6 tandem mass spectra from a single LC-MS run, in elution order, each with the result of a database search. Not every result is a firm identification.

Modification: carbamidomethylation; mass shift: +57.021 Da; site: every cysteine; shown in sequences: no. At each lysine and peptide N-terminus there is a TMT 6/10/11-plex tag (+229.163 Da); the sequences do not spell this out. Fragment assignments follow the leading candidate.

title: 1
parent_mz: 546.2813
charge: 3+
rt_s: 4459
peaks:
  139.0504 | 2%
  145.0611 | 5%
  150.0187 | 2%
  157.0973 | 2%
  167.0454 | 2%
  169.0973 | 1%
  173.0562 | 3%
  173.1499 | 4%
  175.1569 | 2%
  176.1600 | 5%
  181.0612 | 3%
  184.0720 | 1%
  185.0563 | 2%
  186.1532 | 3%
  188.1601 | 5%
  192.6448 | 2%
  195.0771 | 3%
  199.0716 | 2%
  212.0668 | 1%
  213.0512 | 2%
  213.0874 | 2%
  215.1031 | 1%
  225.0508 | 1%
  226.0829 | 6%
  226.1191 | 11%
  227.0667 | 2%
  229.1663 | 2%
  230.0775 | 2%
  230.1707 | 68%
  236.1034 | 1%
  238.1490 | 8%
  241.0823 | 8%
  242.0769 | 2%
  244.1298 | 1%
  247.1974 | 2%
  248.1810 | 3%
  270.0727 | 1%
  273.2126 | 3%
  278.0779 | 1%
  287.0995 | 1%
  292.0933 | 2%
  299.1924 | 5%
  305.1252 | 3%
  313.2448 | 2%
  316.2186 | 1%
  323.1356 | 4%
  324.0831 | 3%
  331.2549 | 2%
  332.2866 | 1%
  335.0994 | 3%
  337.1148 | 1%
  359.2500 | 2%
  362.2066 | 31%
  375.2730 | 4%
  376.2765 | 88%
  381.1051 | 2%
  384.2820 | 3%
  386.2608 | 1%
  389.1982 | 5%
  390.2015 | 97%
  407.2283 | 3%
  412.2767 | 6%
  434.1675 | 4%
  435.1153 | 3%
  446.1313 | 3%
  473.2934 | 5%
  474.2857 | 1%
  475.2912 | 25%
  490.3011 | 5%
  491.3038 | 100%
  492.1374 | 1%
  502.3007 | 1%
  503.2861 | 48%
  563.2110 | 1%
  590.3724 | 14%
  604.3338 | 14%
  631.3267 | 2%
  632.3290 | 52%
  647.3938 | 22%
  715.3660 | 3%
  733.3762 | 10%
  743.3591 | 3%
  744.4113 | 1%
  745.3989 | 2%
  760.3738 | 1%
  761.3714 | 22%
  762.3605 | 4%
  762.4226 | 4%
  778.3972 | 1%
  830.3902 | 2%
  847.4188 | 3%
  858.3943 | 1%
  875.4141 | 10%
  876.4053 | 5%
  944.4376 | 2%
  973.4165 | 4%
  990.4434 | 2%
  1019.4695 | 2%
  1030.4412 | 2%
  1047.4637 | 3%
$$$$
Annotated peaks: int N[Deamidated]G-CO = 145.0611; int GV = 157.0973; int N[Deamidated]G = 173.0562; int VD = 215.1031; int NN[Deamidated] = 230.0775; tag ion = 230.1707; int NN[Deamidated]G = 287.0995; y1-NH3 = 359.2500; a1 = 362.2066; y1 = 376.2765; b1 = 390.2015; y2-H2O = 473.2934; a2 = 475.2912; y2 = 491.3038; b2 = 503.2861; y3 = 590.3724; a3 = 604.3338; b3 = 632.3290; y4 = 647.3938; a4 = 733.3762; b4-H2O = 743.3591; y5-H2O = 744.4113; y5-NH3 = 745.3989; b4 = 761.3714; y5 = 762.4226; a5 = 847.4188; b5-NH3 = 858.3943; b5 = 875.4141; b6-NH3 = 973.4165; b6 = 990.4434; a7 = 1019.4695; b7-NH3 = 1030.4412; b7 = 1047.4637
Peptide call: CLEENN[Deamidated]GVDK [probable]; alternatively CIEENN[Deamidated]GVDK [outside chance]
I/L variants: identical fragment masses.
Mods: deamidation on N6

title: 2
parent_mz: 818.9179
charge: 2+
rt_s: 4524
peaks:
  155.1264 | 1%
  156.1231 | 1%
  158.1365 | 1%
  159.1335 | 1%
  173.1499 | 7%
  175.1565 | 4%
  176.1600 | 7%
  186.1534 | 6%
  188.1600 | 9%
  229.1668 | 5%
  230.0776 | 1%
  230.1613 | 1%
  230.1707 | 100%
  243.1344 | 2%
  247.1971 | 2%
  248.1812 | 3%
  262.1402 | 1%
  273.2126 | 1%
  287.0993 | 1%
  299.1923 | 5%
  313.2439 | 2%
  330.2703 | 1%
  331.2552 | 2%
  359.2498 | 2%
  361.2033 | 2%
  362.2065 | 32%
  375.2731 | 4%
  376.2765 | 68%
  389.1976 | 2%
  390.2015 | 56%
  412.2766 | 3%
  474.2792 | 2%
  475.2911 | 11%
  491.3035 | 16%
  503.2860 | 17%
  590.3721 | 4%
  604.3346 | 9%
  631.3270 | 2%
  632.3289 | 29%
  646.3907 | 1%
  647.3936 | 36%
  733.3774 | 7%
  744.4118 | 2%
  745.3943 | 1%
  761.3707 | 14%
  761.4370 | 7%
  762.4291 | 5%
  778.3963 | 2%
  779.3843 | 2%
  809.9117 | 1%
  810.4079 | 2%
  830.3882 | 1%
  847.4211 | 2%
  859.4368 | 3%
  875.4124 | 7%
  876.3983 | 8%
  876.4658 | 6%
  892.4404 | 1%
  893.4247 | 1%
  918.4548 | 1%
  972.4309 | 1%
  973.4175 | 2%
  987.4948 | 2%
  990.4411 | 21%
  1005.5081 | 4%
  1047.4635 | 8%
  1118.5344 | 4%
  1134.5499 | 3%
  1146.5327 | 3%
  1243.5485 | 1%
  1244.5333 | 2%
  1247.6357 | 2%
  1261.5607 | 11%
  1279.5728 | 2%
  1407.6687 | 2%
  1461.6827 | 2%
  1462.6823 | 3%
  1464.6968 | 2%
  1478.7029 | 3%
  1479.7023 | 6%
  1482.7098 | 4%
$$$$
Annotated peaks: int NN[Deamidated] = 230.0776; tag ion = 230.1707; int LE = 243.1344; int NN[Deamidated]G = 287.0993; y1-NH3 = 359.2498; a1 = 362.2065; y1 = 376.2765; b1 = 390.2015; y2-NH3 = 474.2792; a2 = 475.2911; y2 = 491.3035; b2 = 503.2860; y3 = 590.3721; a3 = 604.3346; b3 = 632.3289; y4 = 647.3936; a4 = 733.3774; y5-H2O = 744.4118; y5-NH3 = 745.3943; b4 = 761.3707; p-H2O²⁺ = 809.9117; p-NH3²⁺ = 810.4079; a5 = 847.4211; y6-NH3 = 859.4368; b5 = 875.4124; y6 = 876.4658; b6-H2O = 972.4309; b6-NH3 = 973.4175; y7-H2O = 987.4948; b6 = 990.4411; y7 = 1005.5081; b7 = 1047.4635; a8 = 1118.5344; y8 = 1134.5499; b8 = 1146.5327; b9-H2O = 1243.5485; b9-NH3 = 1244.5333; y9 = 1247.6357; b9 = 1261.5607
Peptide call: CLEENN[Deamidated]GVDK [secure]
Mods: deamidation on N6

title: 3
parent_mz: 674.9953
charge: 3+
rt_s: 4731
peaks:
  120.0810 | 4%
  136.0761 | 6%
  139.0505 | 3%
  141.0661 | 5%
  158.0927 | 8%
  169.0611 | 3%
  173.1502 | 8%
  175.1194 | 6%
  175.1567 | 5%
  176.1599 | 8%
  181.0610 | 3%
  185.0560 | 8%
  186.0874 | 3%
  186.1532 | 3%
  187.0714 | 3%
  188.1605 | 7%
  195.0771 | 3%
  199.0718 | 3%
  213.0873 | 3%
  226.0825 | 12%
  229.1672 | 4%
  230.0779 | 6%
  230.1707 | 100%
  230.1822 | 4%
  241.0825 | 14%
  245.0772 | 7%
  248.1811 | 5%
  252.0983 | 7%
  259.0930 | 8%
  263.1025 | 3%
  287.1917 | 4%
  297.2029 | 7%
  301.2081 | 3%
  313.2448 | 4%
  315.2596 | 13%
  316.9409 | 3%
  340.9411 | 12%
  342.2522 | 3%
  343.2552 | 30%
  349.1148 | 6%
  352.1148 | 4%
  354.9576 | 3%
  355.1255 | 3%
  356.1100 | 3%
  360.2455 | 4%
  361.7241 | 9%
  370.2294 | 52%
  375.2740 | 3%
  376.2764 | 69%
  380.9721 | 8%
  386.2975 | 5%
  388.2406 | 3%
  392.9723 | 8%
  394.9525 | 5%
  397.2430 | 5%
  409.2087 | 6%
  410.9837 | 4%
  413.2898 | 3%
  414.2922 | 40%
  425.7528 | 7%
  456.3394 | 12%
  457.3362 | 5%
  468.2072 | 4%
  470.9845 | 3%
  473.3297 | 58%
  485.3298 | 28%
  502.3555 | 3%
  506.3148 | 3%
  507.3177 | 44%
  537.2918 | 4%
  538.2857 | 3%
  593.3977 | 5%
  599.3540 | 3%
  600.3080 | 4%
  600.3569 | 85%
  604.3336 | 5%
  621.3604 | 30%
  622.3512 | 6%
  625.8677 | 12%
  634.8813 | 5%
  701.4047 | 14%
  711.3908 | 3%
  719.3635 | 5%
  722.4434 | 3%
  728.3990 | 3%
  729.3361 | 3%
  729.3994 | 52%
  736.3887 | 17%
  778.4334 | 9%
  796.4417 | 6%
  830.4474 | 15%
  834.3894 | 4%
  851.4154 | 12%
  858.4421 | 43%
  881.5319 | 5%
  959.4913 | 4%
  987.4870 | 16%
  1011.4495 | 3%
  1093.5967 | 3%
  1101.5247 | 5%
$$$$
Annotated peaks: int NA-CO = 158.0927; int NA = 186.0874; int AD = 187.0714; int N[Deamidated]N = 230.0779; tag ion = 230.1707; int EE-H2O = 241.0825; int DE = 245.0772; int EE = 259.0930; a1 = 315.2596; b1 = 343.2552; y1 = 376.2764; a2 = 386.2975; b2 = 414.2922; a3 = 457.3362; b3 = 485.3298; y2 = 507.3177; b4 = 600.3569; y3-NH3 = 604.3336; y3 = 621.3604; a5 = 701.4047; b5-H2O = 711.3908; y4-NH3 = 719.3635; b5 = 729.3994; y4 = 736.3887; a6 = 830.4474; y5-NH3 = 834.3894; y5 = 851.4154; b6 = 858.4421; a7 = 959.4913; b7 = 987.4870; b8 = 1101.5247
Peptide call: LAADEEENADN[Deamidated]NMK [favoured]; alternatively LAADEEENADNN[Deamidated]MK [outside chance]
The doubt is over which residue is modified.
Protein: Transferrin receptor protein 1 (Tfrc, Q62351)
Species: Mus musculus

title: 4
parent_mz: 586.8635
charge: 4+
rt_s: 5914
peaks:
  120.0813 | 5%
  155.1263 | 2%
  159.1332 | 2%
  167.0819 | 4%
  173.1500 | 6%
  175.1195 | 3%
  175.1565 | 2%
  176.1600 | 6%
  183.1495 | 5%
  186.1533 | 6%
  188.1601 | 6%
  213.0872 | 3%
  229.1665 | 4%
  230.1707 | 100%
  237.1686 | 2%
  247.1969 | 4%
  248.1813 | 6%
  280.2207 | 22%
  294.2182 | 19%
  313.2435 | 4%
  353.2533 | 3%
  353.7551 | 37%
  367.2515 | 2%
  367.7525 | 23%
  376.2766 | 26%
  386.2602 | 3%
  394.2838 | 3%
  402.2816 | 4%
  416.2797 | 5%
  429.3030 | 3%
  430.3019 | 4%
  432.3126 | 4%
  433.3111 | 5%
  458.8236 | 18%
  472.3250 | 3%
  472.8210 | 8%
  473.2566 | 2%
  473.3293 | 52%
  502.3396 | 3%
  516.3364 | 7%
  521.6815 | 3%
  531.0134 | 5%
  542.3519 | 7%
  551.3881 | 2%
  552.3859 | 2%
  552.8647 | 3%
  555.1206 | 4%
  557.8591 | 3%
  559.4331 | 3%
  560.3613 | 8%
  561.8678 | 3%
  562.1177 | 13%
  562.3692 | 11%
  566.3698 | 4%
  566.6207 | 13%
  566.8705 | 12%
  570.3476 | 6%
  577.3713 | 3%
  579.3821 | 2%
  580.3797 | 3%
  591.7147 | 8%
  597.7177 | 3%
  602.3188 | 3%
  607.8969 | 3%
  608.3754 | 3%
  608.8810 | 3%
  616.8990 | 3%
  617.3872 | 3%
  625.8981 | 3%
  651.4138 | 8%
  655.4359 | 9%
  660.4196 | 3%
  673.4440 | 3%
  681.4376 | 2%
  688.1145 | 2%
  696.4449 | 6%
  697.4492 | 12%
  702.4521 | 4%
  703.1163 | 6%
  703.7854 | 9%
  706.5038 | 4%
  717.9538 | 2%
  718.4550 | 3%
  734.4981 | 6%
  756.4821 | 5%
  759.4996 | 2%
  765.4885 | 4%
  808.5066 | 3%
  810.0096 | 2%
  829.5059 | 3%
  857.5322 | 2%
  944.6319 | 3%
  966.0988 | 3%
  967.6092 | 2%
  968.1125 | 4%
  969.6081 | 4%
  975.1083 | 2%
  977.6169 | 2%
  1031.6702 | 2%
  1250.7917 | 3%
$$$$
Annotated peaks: imm. F = 120.0813; tag ion = 230.1707; y2²⁺ = 237.1686; b1²⁺ = 294.2182; b2²⁺ = 367.7525; y1 = 376.2766; b3²⁺ = 416.2797; b4²⁺ = 472.8210; y2 = 473.3293; b5²⁺ = 516.3364; y3-H2O = 542.3519; b6-H3PO4²⁺ = 557.8591; a1 = 559.4331; y3 = 560.3613; p-H3PO4⁴⁺ = 562.1177; p-H3PO4⁴⁺ isotope = 562.3692; y7-H3PO4²⁺ = 607.8969; b7-H3PO4²⁺ = 608.3754; b7-H3PO4²⁺ isotope = 608.8810; y8-H3PO4²⁺ = 651.4138; y4-H2O = 655.4359; y4 = 673.4440; a2 = 706.5038; b2 = 734.4981; y10-H3PO4²⁺ = 756.4821; b4 = 944.6319; b5 = 1031.6702
Peptide call: KFPIST[Phospho]TKISPK isolated at M+1 [favoured]; alternatively KFPISTT[Phospho]KISPK isolated at M+1 [outside chance]; alternatively KFPISTTKIS[Phospho]PK isolated at M+1 [outside chance]
The doubt is over which residue is modified.
Protein: Protein phosphatase 1 regulatory subunit 12A (Ppp1r12a, Q9DBR7)
Species: Mus musculus

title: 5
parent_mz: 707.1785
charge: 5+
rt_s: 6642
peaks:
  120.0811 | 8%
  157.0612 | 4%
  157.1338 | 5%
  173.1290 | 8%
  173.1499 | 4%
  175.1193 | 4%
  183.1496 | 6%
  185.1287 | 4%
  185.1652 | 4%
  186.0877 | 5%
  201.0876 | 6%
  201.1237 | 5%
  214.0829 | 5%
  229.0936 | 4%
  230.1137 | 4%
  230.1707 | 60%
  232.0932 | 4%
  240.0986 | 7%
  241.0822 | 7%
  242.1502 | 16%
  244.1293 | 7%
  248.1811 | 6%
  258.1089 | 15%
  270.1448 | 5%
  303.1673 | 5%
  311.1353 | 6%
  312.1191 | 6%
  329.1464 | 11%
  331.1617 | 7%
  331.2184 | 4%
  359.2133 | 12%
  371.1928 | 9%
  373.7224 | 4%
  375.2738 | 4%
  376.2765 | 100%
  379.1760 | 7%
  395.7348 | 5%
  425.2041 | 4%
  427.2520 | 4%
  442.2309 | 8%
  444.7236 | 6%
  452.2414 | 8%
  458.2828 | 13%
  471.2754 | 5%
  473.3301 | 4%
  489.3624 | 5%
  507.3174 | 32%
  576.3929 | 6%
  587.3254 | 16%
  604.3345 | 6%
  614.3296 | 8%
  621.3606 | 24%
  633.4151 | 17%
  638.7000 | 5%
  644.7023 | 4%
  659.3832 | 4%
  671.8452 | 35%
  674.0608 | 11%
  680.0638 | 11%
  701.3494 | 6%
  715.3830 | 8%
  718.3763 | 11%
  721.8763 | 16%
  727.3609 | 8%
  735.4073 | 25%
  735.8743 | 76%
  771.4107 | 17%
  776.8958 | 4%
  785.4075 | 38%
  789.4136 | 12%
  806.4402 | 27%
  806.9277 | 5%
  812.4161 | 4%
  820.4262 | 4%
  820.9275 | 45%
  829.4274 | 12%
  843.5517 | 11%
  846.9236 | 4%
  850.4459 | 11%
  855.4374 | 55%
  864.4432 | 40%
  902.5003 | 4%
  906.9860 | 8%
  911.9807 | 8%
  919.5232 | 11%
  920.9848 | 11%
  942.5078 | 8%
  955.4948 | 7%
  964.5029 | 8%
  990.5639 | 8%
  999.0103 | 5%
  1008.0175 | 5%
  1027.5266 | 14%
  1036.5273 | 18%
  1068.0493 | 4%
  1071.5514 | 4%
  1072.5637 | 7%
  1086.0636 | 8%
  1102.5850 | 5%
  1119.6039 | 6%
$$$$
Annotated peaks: int AL-CO = 157.1338; int SL-CO = 173.1290; int AL = 185.1287; int AN = 186.0877; int EA = 201.0876; int SL = 201.1237; int SSG-H2O = 214.0829; int NN = 229.0936; int EQ-CO = 230.1137; tag ion = 230.1707; int SSG = 232.0932; int EQ-H2O = 240.0986; int IQ = 242.1502; int SGV = 244.1293; int EQ = 258.1089; int QEA-H2O = 311.1353; int QEA = 329.1464; int SSGV = 331.1617; a1 = 331.2184; b1 = 359.2133; int IQE = 371.1928; y1 = 376.2765; int IQEA = 442.2309; b2 = 458.2828; y2 = 507.3174; b3 = 587.3254; y3-NH3 = 604.3345; b8²⁺ = 614.3296; y3 = 621.3606; b9²⁺ = 671.8452; b4 = 715.3830; y4-NH3 = 718.3763; b10-NH3²⁺ = 727.3609; y4 = 735.4073; b10²⁺ = 735.8743; b11-NH3²⁺ = 776.8958; b11²⁺ = 785.4075; y5-NH3 = 789.4136; y5 = 806.4402; b12-NH3²⁺ = 812.4161; b12²⁺ = 820.9275; b5 = 829.4274; b13-H2O²⁺ = 855.4374; b13²⁺ = 864.4432; y15²⁺ = 902.5003; b14-H2O²⁺ = 911.9807; y6 = 919.5232; b14²⁺ = 920.9848; b6 = 942.5078; b15-H2O²⁺ = 955.4948; b15²⁺ = 964.5029; y7 = 990.5639; b16-H2O²⁺ = 999.0103; b16²⁺ = 1008.0175; b17-H2O²⁺ = 1027.5266; b17²⁺ = 1036.5273; b7 = 1071.5514; b7 isotope = 1072.5637; b18²⁺ = 1086.0636; y8-NH3 = 1102.5850; y8 = 1119.6039
Peptide call: EVEQNLERDQVASLSSGVIQEALANNMK isolated at M+1 [secure]
Mods: only the fixed ones
Protein: Microtubule-actin cross-linking factor 1, isoforms 1/2/3/4 (Macf1, Q9QXZ0)
Species: Mus musculus

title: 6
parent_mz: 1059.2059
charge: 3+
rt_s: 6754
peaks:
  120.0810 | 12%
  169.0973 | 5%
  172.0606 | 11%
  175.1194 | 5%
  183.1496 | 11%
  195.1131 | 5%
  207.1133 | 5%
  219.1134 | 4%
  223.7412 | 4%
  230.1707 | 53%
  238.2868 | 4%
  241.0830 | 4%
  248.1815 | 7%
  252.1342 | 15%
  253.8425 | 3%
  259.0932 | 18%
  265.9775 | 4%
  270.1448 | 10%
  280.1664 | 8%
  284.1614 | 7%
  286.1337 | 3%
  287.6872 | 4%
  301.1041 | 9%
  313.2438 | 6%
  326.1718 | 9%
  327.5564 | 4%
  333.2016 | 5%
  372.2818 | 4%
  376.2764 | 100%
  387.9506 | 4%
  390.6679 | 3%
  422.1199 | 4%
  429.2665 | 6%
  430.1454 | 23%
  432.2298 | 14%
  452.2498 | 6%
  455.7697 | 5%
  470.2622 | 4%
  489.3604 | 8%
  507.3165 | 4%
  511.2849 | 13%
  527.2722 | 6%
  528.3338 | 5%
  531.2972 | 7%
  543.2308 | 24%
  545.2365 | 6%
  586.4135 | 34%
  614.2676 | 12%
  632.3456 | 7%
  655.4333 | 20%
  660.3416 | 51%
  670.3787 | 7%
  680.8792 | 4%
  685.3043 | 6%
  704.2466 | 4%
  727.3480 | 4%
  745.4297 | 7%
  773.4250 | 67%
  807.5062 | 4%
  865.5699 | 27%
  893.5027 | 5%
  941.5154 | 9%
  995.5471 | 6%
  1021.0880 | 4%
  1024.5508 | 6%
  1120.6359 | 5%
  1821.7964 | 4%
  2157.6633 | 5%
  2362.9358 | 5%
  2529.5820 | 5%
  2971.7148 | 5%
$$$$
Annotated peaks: imm. F = 120.0810; int PA = 169.0973; int AF = 219.1134; tag ion = 230.1707; int PAT-H2O = 252.1342; int PAT = 270.1448; y1 = 376.2764; b2 = 432.2298; int PATVT = 470.2622; y2 = 489.3604; b3 = 531.2972; y3 = 586.4135; a4 = 632.3456; y4-H3PO4 = 655.4333; b4 = 660.3416; a5 = 745.4297; b5 = 773.4250; y6-H3PO4 = 865.5699; b7 = 941.5154; b8-H2O = 1024.5508
Peptide call: SDVEIPATVTAFSFEDDSAPLS[Phospho]PLK isolated at M+1 [probable]
Mods: phosphorylation on S22
Protein: Gamma-adducin (Add3, Q9QYB5)
Species: Mus musculus

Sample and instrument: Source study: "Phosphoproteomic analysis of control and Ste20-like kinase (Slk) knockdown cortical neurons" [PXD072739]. Sample from Mus musculus. The study asks which phosphorylation sites in mouse cortical neurons depend on the kinase SLK. Cultured neurons were transduced with control or shRNA against Slk lentivirus (5 replicates each), TMT10plex-labelled, combined, phospho-enriched and fractionated, so each run holds all conditions mixed. Neurons lysed in SDS buffer with phosphatase inhibitors, lyophilized, trypsin digested, TMT10plex labelled, pooled, phosphopeptide enriched, fractionated by hydrophilic ion chromatography, analysed by nano LC-MS/MS on a Q Exactive. Experimental condition: material: cultured cortical neurons; time: 14-15 days in vitro; medium: Basal Medium Eagle with B-27, FBS, glucose, L-glutamine; extract: phosphopeptide enrichment; mixed conditions: control vector (channels 126-128C) and Slk knockdown shRNA (channels 129N-131). The proteins underwent trypsin digestion. Note that the data were acquired on Q Exactive with HCD fragmentation.